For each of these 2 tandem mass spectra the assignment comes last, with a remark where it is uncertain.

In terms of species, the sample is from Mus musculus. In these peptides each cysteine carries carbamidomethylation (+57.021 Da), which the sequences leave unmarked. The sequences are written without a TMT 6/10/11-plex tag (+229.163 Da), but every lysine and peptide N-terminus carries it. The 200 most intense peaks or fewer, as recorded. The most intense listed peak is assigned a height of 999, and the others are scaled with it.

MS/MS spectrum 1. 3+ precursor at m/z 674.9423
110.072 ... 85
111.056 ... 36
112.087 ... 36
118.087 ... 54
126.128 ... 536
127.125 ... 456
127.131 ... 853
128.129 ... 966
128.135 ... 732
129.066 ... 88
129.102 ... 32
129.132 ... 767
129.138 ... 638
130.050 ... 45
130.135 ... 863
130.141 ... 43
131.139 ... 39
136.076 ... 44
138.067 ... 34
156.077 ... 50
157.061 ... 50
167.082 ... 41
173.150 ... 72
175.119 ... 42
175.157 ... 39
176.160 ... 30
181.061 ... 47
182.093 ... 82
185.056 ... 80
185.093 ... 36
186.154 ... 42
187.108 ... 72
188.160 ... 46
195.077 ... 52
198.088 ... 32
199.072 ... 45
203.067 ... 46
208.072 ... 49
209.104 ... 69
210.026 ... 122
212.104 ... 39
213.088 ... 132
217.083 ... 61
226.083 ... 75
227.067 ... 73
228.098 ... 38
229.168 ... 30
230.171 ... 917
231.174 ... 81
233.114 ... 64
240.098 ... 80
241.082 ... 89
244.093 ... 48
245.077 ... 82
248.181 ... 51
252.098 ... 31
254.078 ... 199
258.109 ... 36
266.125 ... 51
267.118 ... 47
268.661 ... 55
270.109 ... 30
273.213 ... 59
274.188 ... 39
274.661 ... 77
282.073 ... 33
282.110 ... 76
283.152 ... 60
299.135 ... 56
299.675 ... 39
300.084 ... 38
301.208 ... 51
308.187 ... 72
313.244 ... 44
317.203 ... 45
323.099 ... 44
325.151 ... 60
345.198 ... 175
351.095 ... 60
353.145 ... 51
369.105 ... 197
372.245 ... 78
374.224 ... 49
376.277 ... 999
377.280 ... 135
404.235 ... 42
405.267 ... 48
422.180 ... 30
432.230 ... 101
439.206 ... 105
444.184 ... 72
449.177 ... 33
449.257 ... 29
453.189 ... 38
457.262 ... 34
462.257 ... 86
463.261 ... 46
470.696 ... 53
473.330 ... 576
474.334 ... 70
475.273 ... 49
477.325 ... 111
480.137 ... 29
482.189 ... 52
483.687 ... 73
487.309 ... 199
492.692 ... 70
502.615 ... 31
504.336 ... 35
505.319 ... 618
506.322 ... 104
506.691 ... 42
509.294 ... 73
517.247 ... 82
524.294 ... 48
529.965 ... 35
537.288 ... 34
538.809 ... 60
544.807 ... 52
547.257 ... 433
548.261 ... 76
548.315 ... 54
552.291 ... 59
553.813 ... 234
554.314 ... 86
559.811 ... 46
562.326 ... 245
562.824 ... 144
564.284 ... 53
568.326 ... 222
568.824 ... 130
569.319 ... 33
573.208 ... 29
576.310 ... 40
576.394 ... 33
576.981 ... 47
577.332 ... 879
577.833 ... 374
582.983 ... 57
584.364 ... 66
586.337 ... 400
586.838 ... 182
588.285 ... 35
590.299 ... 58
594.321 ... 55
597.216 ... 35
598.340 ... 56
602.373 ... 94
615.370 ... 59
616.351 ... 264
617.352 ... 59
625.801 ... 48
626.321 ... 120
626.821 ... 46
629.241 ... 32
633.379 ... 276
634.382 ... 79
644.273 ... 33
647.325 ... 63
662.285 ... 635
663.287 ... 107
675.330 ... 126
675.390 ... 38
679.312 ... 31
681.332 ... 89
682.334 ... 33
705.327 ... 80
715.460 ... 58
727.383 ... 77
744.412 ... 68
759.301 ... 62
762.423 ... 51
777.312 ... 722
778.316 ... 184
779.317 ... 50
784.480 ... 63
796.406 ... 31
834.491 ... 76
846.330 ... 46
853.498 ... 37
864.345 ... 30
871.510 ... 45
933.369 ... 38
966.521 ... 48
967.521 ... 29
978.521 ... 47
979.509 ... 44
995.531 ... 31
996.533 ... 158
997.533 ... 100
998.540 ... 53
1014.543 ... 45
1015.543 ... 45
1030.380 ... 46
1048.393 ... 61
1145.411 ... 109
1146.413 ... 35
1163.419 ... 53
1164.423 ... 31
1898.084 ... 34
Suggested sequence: DSDDDSS(+79.97)DDEQEK
Reliability: moderate, 65%
Also possible: DSDDDS(+79.97)SDDEQEK, very low, 35%
Same sequence; the site is what is uncertain.
Protein match: Splicing factor 3B subunit 2 (Sf3b2, Q3UJB0) | Organism: Mus musculus
Assignments under the best match:
- 376.28: y1
- 505.32: y2
- 633.38: y3
- 762.42: y4
- 345.20: b1
- 432.23: b2
- 547.26: b3
- 662.29: b4
- 777.31: b5
- 864.35: b6
- 487.31: y2-H2O
- 615.37: y3-H2O
- 616.35: y3-NH3
- 308.19: y3-H2O++
- 744.41: y4-H2O
- 644.27: b4-H2O
- 759.30: b5-H2O
- 846.33: b6-H2O
- 933.37: b7-H3PO4
- 1048.39: b8-H3PO4
- 1163.42: b9-H3PO4
- 404.24: a2
- 230.17: intact tag
- 126.13: reporter ion
- 127.13: reporter ion
- 127.13: reporter ion
- 128.13: reporter ion
- 128.14: reporter ion
- 129.13: reporter ion
- 129.14: reporter ion
- 130.14: reporter ion
- 130.14: reporter ion
- 131.14: reporter ion
- 231.17: intact tag iso1
- 377.28: y1 iso1
- 506.32: y2 iso1
- 548.26: b3 iso1
- 617.35: y3-NH3 iso1
- 634.38: y3 iso1
- 663.29: b4 iso1
- 778.32: b5 iso1
- 779.32: b5 iso2
- 1164.42: b9-H3PO4 iso1

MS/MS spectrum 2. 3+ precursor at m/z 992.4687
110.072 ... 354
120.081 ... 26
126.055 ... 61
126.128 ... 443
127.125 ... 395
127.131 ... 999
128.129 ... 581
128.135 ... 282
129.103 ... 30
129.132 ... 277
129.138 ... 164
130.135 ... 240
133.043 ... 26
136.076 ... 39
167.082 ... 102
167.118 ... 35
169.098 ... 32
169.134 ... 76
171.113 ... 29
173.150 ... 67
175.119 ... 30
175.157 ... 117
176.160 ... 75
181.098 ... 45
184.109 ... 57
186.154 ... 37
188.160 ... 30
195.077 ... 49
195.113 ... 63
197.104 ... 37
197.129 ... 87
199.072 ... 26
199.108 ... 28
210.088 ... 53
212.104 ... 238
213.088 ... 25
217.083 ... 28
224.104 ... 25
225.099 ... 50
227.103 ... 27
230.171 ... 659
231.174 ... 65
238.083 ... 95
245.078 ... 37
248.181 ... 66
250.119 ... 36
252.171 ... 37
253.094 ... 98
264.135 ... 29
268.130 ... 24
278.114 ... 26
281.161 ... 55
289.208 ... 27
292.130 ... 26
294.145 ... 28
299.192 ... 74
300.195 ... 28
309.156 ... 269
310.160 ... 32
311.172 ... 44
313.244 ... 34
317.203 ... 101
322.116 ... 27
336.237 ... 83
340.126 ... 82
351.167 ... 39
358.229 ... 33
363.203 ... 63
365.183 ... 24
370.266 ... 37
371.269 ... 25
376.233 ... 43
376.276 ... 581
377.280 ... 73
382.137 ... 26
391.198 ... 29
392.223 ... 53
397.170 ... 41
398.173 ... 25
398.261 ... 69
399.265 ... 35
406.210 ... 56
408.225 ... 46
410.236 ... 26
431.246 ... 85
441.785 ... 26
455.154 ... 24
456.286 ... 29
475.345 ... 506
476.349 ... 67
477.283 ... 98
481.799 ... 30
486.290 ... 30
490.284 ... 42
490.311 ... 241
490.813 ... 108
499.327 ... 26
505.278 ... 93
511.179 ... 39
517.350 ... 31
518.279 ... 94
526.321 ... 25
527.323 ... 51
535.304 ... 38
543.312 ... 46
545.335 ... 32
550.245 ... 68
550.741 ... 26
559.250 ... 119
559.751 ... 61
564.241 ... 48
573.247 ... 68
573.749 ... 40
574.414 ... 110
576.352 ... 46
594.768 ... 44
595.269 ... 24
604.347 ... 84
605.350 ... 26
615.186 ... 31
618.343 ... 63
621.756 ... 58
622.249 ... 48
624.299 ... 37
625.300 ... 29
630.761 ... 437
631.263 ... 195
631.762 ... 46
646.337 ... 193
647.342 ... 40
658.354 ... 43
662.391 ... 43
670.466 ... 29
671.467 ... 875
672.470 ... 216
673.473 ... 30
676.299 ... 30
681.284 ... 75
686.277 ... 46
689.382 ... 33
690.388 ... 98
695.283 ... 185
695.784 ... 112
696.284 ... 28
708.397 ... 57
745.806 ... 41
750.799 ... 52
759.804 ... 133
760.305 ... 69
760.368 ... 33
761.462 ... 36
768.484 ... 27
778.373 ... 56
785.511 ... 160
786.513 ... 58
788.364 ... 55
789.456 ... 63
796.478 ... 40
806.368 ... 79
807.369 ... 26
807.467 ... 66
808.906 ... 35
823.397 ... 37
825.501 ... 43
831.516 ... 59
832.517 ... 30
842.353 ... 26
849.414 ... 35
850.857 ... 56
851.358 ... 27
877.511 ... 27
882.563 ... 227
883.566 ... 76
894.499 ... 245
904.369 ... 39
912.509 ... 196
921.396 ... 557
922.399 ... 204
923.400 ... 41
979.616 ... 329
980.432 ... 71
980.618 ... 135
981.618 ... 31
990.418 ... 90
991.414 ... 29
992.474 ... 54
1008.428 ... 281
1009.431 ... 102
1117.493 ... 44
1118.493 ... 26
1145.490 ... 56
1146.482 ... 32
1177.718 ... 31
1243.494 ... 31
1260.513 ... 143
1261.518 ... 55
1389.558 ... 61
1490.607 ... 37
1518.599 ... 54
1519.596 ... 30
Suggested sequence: SNSQCDSHDEEIS(+79.97)PTPPNPVVK
Reliability: high, 90%
Also possible: SNSQCDSHDEEISPT(+79.97)PPNPVVK, very low, 10%
Same sequence; the site is what is uncertain.
Chemical formula: C116[13C]8H198N31[15N]2O47PS | Error: +1.9 ppm | Protein match: cAMP-dependent protein kinase type I-beta regulatory subunit (Prkar1b, P12849) | Organism: Mus musculus
Assignments under the best match:
- 376.28: y1
- 475.35: y2
- 574.41: y3
- 671.47: y4
- 336.24: y4++
- 785.51: y5
- 882.56: y6
- 441.79: y6++
- 979.62: y7
- 490.31: y7++
- 1177.72: y9
- 317.20: b1
- 431.25: b2
- 518.28: b3
- 646.34: b4
- 806.37: b5
- 921.40: b6
- 1008.43: b7
- 1145.49: b8
- 573.25: b8++
- 1260.51: b9
- 630.76: b9++
- 1389.56: b10
- 695.28: b10++
- 1518.60: b11
- 759.80: b11++
- 768.48: y5-NH3
- 481.80: y7-NH3++
- 788.36: b5-H2O
- 904.37: b6-NH3
- 990.42: b7-H2O
- 564.24: b8-H2O++
- 1243.49: b9-NH3
- 621.76: b9-H2O++
- 622.25: b9-NH3++
- 686.28: b10-H2O++
- 750.80: b11-H2O++
- 850.86: b13-H3PO4++
- 289.21: a1
- 490.28: a3
- 618.34: a4
- 778.37: a5
- 980.43: a7
- 1117.49: a8
- 1490.61: a11
- 992.47: prec+++
- 167.12: internal PP-CO
- 169.13: internal PV-CO
- 171.11: internal PT-CO
- 181.10: internal PT-H2O
- 184.11: internal PN-CO
- 195.11: internal PP
- 197.10: internal SH-CO
- 197.13: internal PV
- 199.11: internal PT
- 212.10: internal PN
- 217.08: internal DE-CO
- 225.10: internal SH
- 245.08: internal DE
- 253.09: internal HD
- 309.16: internal PPN
- 311.17: internal NPV
- 322.12: internal DSH-H2O
- 340.13: internal DSH
- 382.14: internal HDE
- 406.21: internal PPNP
- 408.23: internal PNPV
- 410.24: internal NPVV
- 455.15: internal DSHD
- 505.28: internal PPNPV
- 511.18: internal HDEE
- 604.35: internal PPNPVV
- 110.07: Imm-H
- 133.04: Imm-C(cam)
- 230.17: intact tag
- 126.13: reporter ion
- 127.13: reporter ion
- 127.13: reporter ion
- 128.13: reporter ion
- 128.14: reporter ion
- 129.13: reporter ion
- 129.14: reporter ion
- 130.14: reporter ion
- 231.17: intact tag iso1
- 310.16: internal PPN iso1
- 377.28: y1 iso1
- 476.35: y2 iso1
- 490.81: y7++ iso1
- 573.75: b8++ iso1
- 605.35: internal PPNPVV iso1
- 631.26: b9++ iso1
- 631.76: b9++ iso2
- 647.34: b4 iso1
- 672.47: y4 iso1
- 673.47: y4 iso2
- 695.78: b10++ iso1
- 696.28: b10++ iso2
- 760.31: b11++ iso1
- 786.51: y5 iso1
- 807.37: b5 iso1
- 851.36: b13-H3PO4++ iso1
- 883.57: y6 iso1
- 922.40: b6 iso1
- 923.40: b6 iso2
- 980.62: y7 iso1
- 981.62: y7 iso2
- 991.41: b7-H2O iso1
- 1009.43: b7 iso1
- 1118.49: a8 iso1
- 1146.48: b8 iso1
- 1261.52: b9 iso1
- 1519.60: b11 iso1